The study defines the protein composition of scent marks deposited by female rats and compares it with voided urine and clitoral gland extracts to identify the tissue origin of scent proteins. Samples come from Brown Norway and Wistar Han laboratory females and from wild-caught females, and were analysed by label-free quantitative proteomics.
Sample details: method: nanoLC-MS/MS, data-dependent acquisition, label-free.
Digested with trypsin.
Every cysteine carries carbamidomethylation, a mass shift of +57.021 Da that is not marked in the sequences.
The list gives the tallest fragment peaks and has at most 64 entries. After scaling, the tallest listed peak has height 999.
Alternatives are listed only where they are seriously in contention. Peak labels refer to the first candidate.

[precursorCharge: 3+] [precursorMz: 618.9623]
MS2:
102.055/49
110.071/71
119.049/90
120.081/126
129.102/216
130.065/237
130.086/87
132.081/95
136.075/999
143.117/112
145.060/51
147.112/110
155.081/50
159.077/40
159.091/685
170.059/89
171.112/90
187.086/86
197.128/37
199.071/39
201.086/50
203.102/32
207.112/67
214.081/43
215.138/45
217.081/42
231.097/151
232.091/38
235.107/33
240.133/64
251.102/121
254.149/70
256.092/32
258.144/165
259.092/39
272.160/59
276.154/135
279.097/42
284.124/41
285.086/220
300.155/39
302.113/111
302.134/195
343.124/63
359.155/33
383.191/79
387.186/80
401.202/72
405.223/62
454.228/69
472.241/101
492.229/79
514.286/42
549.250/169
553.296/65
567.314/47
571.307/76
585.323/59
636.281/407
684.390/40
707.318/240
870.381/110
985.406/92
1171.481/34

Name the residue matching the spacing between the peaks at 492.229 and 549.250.
The gap equals 57.021 and corresponds to glycine (G), which has a residue mass of 57.021.

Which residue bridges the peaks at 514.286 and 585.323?
A gap of 71.037 fits alanine (A), residue mass 71.037.

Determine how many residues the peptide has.
17 residues in total.

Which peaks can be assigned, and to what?
immonium Y at 136.075; immonium W at 159.091; y_6+ at 636.281; y_7+ at 707.318; y_1-H2O+ at 129.102; internal TEA at 302.134; y_5+ at 549.250; y_2-H2O+ at 258.144; internal TE at 231.097; y_2+ at 276.154; internal DY-CO at 251.102; a_2+ at 143.117; internal WD at 302.113; y_1+ at 147.112; y_8+ at 870.381; y_9+ at 985.406; b_2+ at 171.112; y_1-NH3+ at 130.086; y_3-H2O+ at 387.186; y_4+ at 492.229; internal GITE at 401.202; internal GIT-H2O at 254.149; internal YA-CO at 207.112; internal GIT at 272.160; b_6+ at 585.323; internal SG at 145.060; internal EA at 201.086; immonium E at 102.055; b_6-H2O+ at 567.314; internal IT at 215.138; internal SGS-H2O at 214.081; internal SE at 217.081; b_5+ at 514.286; internal DY at 279.097; internal TEA-H2O at 284.124; internal AS at 159.077; b_7+ at 684.390; internal EAV at 300.155; internal SE-H2O at 199.071; internal EE at 259.092; internal SGS at 232.091; internal IT-H2O at 197.128; y_10+ at 1171.481; internal YA at 235.107; y_3++ at 203.102

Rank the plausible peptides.
IGITEAVWDYASGSEEK (95%)

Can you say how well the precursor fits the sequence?
-1.8 ppm, based on a calculated m/z of 618.9634.

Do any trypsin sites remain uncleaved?
None were missed.

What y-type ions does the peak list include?
y1, y2, y3, y4, y5, y6, y7, y8, y9 and y10.

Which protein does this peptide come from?
Ceruloplasmin (Cp, P13635), residues 26 to 42.